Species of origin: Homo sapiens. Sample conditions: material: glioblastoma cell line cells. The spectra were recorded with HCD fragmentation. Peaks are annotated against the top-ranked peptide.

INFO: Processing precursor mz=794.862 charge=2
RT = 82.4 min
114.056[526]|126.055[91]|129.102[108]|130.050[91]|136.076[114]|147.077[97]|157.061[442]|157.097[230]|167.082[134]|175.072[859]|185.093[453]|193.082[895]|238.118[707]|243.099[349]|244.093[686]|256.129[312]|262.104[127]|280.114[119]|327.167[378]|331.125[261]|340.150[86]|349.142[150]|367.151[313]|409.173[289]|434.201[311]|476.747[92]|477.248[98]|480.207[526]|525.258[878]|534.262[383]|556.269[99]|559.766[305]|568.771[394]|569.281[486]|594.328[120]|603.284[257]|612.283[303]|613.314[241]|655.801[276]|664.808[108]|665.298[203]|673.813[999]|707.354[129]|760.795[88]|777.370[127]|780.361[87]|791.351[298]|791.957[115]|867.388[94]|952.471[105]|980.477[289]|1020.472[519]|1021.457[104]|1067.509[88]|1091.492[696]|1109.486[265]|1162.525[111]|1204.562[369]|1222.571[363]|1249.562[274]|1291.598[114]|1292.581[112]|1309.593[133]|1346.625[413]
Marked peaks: [(114.056, "b1"), (157.097, "PS-CO internal"), (167.082, "PS-H2O internal"), (175.072, "y2-H2O"), (185.093, "PS internal"), (193.082, "y2"), (238.118, "PSA-H2O internal"), (243.099, "b2"), (256.129, "PSA internal"), (262.104, "y3-H2O"), (280.114, "y3"), (327.167, "PSAA internal"), (340.150, "b3"), (349.142, "y4-H2O"), (367.151, "y4"), (409.173, "b4-H2O"), (480.207, "b5-H2O"), (556.269, "PSAATQ internal"), (603.284, "b12-NH3^2"), (664.808, "y14-H2O^2"), (665.298, "y14-NH3^2"), (673.813, "y14^2"), (780.361, "b8-H2O"), (791.351, "y8"), (867.388, "b9-H2O"), (1020.472, "y10"), (1091.492, "y11"), (1109.486, "b11"), (1162.525, "y12"), (1204.562, "b12-H2O"), (1222.571, "b12"), (1249.562, "y13"), (1291.598, "b13-H2O"), (1292.581, "b13-NH3"), (1309.593, "b13"), (1346.625, "y14")]
Putative peptide: [Acetyl]-AEPSAATQSHSISSSS (secure)
Calculated mass: 1587.7013 Da
Matched intensity: 64%
Cleavages seen: 11 of 15
Protein's organism: Homo sapiens